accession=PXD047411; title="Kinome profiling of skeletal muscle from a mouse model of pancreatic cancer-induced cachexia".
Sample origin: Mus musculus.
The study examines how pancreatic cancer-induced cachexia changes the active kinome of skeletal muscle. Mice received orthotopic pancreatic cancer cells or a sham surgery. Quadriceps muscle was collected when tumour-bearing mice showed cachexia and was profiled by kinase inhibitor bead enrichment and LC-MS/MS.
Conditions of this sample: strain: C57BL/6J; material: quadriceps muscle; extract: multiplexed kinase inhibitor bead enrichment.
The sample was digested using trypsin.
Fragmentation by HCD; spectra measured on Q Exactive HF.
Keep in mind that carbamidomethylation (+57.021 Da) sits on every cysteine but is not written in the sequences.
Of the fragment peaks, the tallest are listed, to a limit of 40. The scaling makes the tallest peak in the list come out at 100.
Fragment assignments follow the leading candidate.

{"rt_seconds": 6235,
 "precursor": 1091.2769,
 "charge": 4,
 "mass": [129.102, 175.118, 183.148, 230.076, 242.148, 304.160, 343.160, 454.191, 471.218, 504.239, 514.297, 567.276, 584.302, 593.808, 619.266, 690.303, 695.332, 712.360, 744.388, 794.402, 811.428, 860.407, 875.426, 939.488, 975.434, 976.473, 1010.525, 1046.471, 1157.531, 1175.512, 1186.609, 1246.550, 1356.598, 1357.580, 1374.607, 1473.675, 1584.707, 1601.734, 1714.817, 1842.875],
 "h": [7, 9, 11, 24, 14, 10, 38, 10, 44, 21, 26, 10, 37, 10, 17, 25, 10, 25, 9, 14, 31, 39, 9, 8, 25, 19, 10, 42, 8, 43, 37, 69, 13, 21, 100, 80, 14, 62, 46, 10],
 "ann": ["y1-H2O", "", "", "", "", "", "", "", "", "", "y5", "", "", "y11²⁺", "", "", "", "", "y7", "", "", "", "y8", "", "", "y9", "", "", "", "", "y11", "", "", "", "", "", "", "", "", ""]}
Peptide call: TTEYVVSNLKPGVNYYFQVSAVNCAGQGEPITMTEPAQAK - weak, 60%
Observed mass: 4361.078 Da